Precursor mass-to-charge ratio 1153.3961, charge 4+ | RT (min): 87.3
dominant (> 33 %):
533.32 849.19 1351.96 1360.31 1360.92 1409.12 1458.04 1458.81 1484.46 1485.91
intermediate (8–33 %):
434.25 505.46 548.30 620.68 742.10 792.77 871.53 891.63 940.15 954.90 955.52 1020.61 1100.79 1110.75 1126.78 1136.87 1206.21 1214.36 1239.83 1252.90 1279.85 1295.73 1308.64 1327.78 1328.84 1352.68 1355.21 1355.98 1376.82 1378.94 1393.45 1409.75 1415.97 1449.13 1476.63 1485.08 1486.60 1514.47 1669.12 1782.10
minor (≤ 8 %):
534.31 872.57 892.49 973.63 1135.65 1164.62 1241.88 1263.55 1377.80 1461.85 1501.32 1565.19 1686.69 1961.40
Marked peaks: 434.25 -> b1, 533.32 -> b2, 534.31 -> b2 isotope, 548.30 -> y2, 620.68 -> y8++, 742.10 -> b8++, 792.77 -> b9++, 849.19 -> b10++, 871.53 -> y5, 872.57 -> y5 isotope, 891.63 -> y13++, 954.90 -> b12++, 1100.79 -> b15++, 1126.78 -> y7, 1206.21 -> y19++, 1239.83 -> y8, 1279.85 -> y20++ or b30+++, 1295.73 -> y30+++, 1308.64 -> y21++, 1327.78 -> y31+++, 1351.96 -> y22++, 1355.21 -> b32+++ or y9, 1360.31 -> y32+++, 1393.45 -> y33+++, 1409.12 -> y23++, 1458.04 -> y24++, 1514.47 -> y25++, 1565.19 -> y26++, 1669.12 -> y12, 1686.69 -> b26++, 1782.10 -> y13
Assignment: (tmtpro)-EVPPPPK(tmtpro)ETLPDSGFSANIEDINEADLVRPLLPK(tmtpro) (prob. 99%)
Elemental formula: C190[13C]21H340N44[15N]6O63 | Monoisotopic mass: 4609.5465 Da | Precursor mass error: +1.9 ppm | Matched intensity: 57% | From protein: Protein SON (SON, P18583) | Position in protein: 1707-1740 | Protein's organism: Homo sapiens

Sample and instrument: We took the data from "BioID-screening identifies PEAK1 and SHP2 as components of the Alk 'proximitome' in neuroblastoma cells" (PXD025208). Taxon: Homo sapiens. Experimental condition: strain: neuroblastoma cell line expressing inducible ALK-BirA*; material: cells; extract: streptavidin pull-down of biotinylated proteins. Digestion enzyme: trypsin. Recorded with CID fragmentation (instrument: Orbitrap Fusion Lumos). Fragment m/z values are accurate only to about 0.5.